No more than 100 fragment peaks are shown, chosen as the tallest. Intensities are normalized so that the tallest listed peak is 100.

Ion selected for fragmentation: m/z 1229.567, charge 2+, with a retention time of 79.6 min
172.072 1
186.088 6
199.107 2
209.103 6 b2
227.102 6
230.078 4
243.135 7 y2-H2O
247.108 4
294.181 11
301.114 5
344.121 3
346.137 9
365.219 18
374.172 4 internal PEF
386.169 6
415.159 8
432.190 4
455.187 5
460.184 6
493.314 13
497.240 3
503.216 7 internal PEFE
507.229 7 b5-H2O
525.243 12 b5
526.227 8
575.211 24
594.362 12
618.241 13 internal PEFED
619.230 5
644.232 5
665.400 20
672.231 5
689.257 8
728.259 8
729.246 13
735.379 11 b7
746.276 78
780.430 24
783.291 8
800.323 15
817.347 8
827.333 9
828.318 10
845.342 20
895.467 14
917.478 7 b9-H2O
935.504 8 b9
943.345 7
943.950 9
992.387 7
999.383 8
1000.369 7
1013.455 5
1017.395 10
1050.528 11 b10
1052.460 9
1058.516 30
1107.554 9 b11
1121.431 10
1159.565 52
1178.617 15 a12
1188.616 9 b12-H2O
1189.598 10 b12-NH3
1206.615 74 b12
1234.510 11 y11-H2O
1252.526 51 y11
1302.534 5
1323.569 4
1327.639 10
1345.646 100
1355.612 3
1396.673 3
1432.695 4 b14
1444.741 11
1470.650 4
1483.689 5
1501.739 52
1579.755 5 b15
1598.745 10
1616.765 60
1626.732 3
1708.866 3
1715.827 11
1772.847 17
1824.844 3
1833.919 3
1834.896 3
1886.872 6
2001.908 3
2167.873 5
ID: HATNTPISIDGVPEFEDGTSEEL (confidence 90%)
Elemental formula: C105H160N26O42
Monoisotopic mass: 2457.1183 Da
Matched intensity: 24%
Cleavages seen: 9 of 22
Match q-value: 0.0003
Taxon: Plasmodium falciparum
Order not fixed by the main ion series: H1-A2, T3-T5, P6-I7, S8-I9, P13-E14, E16-L23

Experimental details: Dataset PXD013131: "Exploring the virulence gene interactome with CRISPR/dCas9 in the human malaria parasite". The material is from Plasmodium falciparum 3D7. The sample: strain: 3D7. Protease: trypsin. Mass spectrometer Q Exactive HF-X, fragmentation HCD.